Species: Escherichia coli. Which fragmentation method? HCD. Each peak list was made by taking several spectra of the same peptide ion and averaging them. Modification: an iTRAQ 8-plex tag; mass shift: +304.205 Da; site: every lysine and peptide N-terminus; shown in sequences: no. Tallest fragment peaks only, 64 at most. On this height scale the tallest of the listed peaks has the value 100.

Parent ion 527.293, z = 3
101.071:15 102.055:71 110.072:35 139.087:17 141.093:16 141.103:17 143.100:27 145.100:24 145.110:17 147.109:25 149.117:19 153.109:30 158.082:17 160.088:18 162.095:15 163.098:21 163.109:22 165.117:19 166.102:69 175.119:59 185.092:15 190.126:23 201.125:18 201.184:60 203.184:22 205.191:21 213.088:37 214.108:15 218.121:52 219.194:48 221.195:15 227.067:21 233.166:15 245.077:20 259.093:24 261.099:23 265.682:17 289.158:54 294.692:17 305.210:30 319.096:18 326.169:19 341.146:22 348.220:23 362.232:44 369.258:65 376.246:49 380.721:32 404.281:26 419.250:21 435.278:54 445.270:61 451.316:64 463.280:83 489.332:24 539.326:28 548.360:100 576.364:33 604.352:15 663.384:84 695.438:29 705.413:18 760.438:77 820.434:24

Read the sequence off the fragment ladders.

The precursor ion (m/z 527.293, charge 3+) has a neutral mass of 1578.857 Da.

We read the y series from the C-terminus, starting from water plus a proton (19.018):
y1 175.119: +156.101 = R
y3 435.278: +260.159 = perhaps F + L/I (order unknown)
y4 548.360: +113.082 = L/I
y5 663.384: +115.024 = a gap consistent with D
y6 760.438: +97.054 = P
MH+ minus the last y ion: 819.43 = a gap, left open

The b series goes from the N-terminus, and its starting value is a proton (1.007):
b1 362.232: +361.225 = G with the terminal +304.21
b2 463.280: +101.048 = T
b3 576.364: +113.084 = L/I
b4 705.413: +129.049 = E
b5 820.434: +115.021 = D

So far the sequence reads GTLEDP{115.024}L{260.159}R, with masses in place of the unread parts. L is written for L/I.

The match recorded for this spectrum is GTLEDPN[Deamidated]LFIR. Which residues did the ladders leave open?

N[Deamidated] weighs 115.027, for the gap of 115.024.
FI weighs 260.152, for the gap of 260.159.
The whole peptide comes to 1578.856 Da, against 1578.857 measured.

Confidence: 0.99
Peak identities: 102.055: E immonium; 175.119: y1; 305.210: whole tag; 326.169: internal PN[Deamidated]L; 362.232: b1; 380.721: y6++; 435.278: y3; 445.270: b2-H2O; 463.280: b2; 548.360: y4; 576.364: b3; 663.384: y5; 705.413: b4; 760.438: y6; 820.434: b5